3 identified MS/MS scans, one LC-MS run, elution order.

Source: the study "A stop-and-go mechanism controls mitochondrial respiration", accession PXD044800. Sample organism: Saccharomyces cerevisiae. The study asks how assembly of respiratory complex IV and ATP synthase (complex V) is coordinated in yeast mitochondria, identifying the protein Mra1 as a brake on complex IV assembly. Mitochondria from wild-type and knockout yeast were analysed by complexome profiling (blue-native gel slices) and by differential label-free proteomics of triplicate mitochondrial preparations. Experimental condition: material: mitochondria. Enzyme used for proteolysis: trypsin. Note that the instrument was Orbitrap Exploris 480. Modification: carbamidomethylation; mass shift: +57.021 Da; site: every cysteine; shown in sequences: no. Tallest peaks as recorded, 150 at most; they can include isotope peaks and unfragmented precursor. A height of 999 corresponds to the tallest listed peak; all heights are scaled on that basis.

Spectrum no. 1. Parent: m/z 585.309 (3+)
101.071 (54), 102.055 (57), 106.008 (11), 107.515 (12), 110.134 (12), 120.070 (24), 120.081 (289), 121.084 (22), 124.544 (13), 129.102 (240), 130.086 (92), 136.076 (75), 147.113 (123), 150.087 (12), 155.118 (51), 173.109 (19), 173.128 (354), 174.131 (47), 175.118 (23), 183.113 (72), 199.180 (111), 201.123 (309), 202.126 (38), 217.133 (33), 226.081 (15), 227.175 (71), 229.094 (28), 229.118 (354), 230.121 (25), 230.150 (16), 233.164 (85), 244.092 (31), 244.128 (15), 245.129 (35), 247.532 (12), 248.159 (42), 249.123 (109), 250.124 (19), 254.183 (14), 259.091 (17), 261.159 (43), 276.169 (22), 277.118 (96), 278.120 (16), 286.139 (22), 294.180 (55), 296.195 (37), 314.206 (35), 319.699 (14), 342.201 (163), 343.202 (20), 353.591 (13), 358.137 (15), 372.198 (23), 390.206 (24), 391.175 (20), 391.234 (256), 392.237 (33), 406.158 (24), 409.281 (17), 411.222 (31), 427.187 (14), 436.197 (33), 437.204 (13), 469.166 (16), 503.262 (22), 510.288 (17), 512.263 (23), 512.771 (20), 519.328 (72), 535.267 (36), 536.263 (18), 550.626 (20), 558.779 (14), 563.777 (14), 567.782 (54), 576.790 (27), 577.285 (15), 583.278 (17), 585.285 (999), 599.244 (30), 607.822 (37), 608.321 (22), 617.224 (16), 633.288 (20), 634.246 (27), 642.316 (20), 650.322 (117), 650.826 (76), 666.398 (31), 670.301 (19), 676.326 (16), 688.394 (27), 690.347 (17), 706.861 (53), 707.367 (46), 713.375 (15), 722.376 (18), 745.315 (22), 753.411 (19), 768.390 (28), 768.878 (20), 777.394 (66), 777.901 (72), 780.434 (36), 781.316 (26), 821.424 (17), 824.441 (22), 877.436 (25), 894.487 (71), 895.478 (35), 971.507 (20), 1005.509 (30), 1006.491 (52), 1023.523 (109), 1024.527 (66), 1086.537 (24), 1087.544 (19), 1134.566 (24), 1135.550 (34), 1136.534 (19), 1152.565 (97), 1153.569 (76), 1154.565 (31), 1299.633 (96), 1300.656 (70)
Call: IDLLFEENNFKPFK
Est. probability: 0.99
Protein: Rotenone-insensitive NADH-ubiquinone oxidoreductase, mitochondrial (NDI1, P32340)
Residues the ladder does not order: I1-D2
Labelled peaks: 229.12 is b2; 201.12 is a2; 120.08 is immonium F; 391.23 is y3; 129.10 is y1-H2O; 342.20 is b3; 147.11 is y1; 650.32 is y10²⁺; 199.18 is LL-CO internal; 249.12 is FE-CO internal; 1023.52 is y8; 1152.57 is y9; 1299.63 is y10; 277.12 is FE internal; 130.09 is y1-NH3; 233.16 is LF-CO internal; 650.83 is y10²⁺ isotope; 1153.57 is y9 isotope; 519.33 is y4; 894.49 is y7; 227.18 is LL internal; 1024.53 is y8 isotope; 102.06 is immonium E; 294.18 is y2; 567.78 is y9-H2O²⁺; 706.86 is y11²⁺; 1006.49 is y8-NH3; 707.37 is y11²⁺ isotope; 261.16 is LF internal; 202.13 is a2 isotope; 780.43 is y6; 314.21 is a3; 245.13 is PF internal; 1135.55 is y9-NH3; 217.13 is PF-CO internal; 392.24 is y3 isotope; 666.40 is y5; 1154.57 is y9 2nd isotope; 244.09 is EN internal; 1005.51 is y8-H2O; 229.09 is NN internal; 576.79 is y9²⁺; 230.12 is b2 isotope; 406.16 is FEE internal; 1134.57 is y9-H2O; 512.26 is y8²⁺; 121.08 is immonium F isotope; 276.17 is y2-H2O; 503.26 is y8-H2O²⁺; 343.20 is b3 isotope; 250.12 is FE-CO internal isotope; 259.09 is EE internal; 278.12 is FE internal isotope; 226.08 is EN-H2O internal; 358.14 is ENN internal

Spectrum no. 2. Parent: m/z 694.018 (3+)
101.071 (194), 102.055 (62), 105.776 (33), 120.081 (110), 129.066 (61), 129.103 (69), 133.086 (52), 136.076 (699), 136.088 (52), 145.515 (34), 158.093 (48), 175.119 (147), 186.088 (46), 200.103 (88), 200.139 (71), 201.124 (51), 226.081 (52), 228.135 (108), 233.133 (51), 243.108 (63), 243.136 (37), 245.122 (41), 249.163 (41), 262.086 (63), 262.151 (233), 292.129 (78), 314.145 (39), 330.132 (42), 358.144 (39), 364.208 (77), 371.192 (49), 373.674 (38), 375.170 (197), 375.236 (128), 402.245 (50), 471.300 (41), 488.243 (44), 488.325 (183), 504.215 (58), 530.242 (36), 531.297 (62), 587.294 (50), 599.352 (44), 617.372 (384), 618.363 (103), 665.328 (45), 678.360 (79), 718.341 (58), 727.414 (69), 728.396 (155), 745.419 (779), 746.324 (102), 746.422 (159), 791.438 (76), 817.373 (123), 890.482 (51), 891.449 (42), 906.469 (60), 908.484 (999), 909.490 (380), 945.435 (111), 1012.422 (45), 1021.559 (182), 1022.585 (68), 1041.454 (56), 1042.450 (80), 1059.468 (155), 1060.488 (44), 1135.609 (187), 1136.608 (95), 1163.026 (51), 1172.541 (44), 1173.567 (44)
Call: LNM[Oxidation]LEEAQNLYQELLSR
Est. probability: 0.99
Protein: Mitochondrial inner membrane i-AAA protease supercomplex subunit MGR3 (MGR3, Q04472)
Residues the ladder does not order: L1-N2, L4-E6
Labelled peaks: 908.48 is y7; 745.42 is y6; 136.08 is immonium Y; 617.37 is y5; 909.49 is y7 isotope; 262.15 is y2; 375.17 is b3; 101.07 is immonium Q; 1135.61 is y9; 488.33 is y4; 1021.56 is y8; 746.42 is y6 isotope; 728.40 is y6-NH3; 1059.47 is b9; 175.12 is y1; 375.24 is y3; 817.37 is b7; 945.44 is b8; 228.14 is b2; 746.32 is b6; 1136.61 is y9 isotope; 200.10 is AQ internal; 1042.45 is b9-NH3; 292.13 is YQ internal; 364.21 is y6-H2O²⁺; 200.14 is a2; 727.41 is y6-H2O; 262.09 is NM[Oxidation] internal; 243.11 is QN internal; 102.06 is immonium E; 504.22 is NM[Oxidation]LE internal; 718.34 is a6; 1041.45 is b9-H2O; 201.12 is LS internal; 890.48 is y7-H2O; 371.19 is QEL internal; 158.09 is y1-NH3; 599.35 is y5-H2O; 1172.54 is b10; 330.13 is EEA internal; 891.45 is y7-NH3; 471.30 is y4-NH3; 245.12 is y2-NH3; 358.14 is b3-NH3; 314.15 is AQN internal; 243.14 is LE internal

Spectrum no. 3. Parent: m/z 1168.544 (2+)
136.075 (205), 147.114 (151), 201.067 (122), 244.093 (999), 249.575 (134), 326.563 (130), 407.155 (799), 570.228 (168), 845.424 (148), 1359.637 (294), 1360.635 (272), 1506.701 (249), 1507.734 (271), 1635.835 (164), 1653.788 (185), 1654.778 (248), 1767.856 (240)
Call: DQYYLFFNDYNSLTEYIK
Est. probability: 0.90
Protein: Protein PET54 (PET54, P10834)
Residues the ladder does not order: D1-Q2, N8-I17
Labelled peaks: 244.09 is b2; 407.16 is b3; 1359.64 is y11; 1360.64 is y11 isotope; 1506.70 is y12; 1654.78 is y13 isotope; 136.08 is immonium Y; 1653.79 is y13; 570.23 is b4; 147.11 is y1